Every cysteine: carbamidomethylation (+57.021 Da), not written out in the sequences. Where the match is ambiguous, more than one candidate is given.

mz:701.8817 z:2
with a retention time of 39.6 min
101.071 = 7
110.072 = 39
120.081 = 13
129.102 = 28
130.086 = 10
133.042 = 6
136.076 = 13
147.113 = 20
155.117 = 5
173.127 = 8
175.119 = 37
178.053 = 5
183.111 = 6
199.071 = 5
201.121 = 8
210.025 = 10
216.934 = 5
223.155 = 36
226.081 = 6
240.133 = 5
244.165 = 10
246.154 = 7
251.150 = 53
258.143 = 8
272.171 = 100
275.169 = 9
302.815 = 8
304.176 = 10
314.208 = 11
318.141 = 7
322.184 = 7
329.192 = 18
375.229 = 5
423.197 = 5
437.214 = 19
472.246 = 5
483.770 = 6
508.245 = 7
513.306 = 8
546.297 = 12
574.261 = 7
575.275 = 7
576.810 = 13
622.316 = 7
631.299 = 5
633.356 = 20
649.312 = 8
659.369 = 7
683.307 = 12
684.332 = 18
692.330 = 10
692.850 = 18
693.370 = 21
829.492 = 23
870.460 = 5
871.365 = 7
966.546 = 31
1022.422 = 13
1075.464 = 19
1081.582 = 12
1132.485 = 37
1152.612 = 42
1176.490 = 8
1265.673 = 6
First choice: HLADHGLLSGVQR
Probability: 0.99
Modifications: none
Calculated mass: 1401.7477 Da
Share of listed intensity explained: 48%
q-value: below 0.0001
From protein: Small ribosomal subunit protein uS14m (Mrps14, Q9CR88)
Residues: 113-125
Measured neutral mass: 1401.749 Da
Peak annotations: 101.071 -> imm Q, 110.072 -> imm H, 173.127 -> LS-CO internal, 175.119 -> y1, 183.111 -> LS-H2O internal, 201.121 -> LS internal, 223.155 -> a2, 240.133 -> LSG-H2O internal, 251.150 -> b2, 258.143 -> LSG internal, 304.176 -> b3-H2O, 314.208 -> LLS internal, 322.184 -> b3, 423.197 -> DHGL internal, 437.214 -> b4, 483.770 -> y9(2+), 546.297 -> y5, 576.810 -> y11(2+), 631.299 -> b6, 633.356 -> y12(2+), 693.370 -> p-NH3(2+), 829.492 -> y8, 966.546 -> y9, 1081.582 -> y10, 1152.612 -> y11, 1265.673 -> y12

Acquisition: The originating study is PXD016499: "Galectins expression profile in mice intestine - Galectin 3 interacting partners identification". The sample under study is from Mus musculus. The sample: strain: C57BL/6; material: jejunum enterocytes. Digestion of the proteins employed trypsin. Fragmentation was carried out by HCD.